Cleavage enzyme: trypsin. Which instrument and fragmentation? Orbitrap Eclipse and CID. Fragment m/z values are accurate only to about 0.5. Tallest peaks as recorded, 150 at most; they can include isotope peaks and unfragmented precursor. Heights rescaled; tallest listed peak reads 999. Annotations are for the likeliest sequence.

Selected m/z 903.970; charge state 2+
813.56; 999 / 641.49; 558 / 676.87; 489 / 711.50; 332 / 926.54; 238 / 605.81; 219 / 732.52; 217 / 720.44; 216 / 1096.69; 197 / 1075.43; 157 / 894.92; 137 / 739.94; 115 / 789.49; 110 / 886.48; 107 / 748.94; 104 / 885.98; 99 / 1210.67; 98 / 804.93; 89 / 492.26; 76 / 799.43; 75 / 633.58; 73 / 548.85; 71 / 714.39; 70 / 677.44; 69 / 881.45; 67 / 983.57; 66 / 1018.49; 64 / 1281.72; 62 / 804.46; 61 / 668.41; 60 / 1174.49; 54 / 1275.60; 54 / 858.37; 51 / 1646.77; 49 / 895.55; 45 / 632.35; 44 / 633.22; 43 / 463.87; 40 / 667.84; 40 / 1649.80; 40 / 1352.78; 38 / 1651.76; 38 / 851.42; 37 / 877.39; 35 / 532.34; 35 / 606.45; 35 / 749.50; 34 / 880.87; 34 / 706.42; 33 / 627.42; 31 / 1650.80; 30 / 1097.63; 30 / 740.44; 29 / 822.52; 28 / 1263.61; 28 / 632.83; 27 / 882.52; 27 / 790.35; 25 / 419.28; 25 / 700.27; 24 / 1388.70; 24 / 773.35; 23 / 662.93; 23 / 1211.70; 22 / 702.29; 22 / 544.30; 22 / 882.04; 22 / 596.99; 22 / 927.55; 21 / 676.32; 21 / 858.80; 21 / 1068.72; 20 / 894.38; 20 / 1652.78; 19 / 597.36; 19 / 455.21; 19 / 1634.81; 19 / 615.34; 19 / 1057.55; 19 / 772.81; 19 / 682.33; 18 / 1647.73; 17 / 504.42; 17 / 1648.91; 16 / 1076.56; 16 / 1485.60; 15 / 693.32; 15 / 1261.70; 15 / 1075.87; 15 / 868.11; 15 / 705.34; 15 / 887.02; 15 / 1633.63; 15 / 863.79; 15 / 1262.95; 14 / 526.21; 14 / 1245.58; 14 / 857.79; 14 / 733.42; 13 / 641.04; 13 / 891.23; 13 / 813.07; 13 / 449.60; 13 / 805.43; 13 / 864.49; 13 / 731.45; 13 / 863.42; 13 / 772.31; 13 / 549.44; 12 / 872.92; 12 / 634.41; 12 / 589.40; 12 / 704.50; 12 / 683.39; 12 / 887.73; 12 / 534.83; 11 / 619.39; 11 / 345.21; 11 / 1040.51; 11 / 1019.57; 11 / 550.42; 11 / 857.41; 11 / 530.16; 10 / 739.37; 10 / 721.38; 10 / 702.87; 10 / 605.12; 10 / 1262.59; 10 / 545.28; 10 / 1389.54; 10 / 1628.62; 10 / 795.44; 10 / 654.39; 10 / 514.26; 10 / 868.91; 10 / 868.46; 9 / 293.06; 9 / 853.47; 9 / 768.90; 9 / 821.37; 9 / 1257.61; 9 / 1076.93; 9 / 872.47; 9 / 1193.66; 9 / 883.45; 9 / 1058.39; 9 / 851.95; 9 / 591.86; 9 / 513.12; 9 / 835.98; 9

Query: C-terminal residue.
Tyrosine (Y).

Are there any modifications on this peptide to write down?
Yes. Mods: a TMTpro tag on the N-terminus.

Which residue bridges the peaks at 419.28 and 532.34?
gap=113.06; residue=leucine or isoleucine (L/I); residue mass=113.08

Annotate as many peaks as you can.
711.50 is y_7 | 881.45 is y_9 +GL | 1018.49 is y_10 +H | 1075.43 is y_11 +G | 1275.60 is y_13 +TV | 1388.70 is y_14 +L | 419.28 is b_1 +[+304.2071]-N | 532.34 is b_2 +L | 633.58 is b_3 +T | 732.52 is b_4 +V | 789.49 is b_5 +G | 926.54 is b_6 +H | 983.57 is b_7 +G | 1096.69 is b_8 +L | 1210.67 is b_9 +N | 605.81 is b_9^2+ | 1281.72 is b_10 +A | 641.49 is b_10^2+ | 1352.78 is b_11 +A | 676.87 is b_11^2+ | 720.44 is b_12^2+ +S | 748.94 is b_13^2+ +G | 813.56 is b_14^2+ +E | 739.94 is b_13-18^2+ | 1068.72 is a_8 | 894.92 is precursor-18^2+ | 634.41 is b_3 iso1 | 733.42 is b_4 iso1 | 790.35 is b_5 iso1 | 927.55 is b_6 iso1 | 1019.57 is y_10 iso1 | 1097.63 is b_8 iso1 | 1211.70 is b_9 iso1 | 1389.54 is y_14 iso1

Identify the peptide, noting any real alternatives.
* [+304.2071]-NLTVGHGLNAASGEY	almost certain

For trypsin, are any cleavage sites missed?
It has none.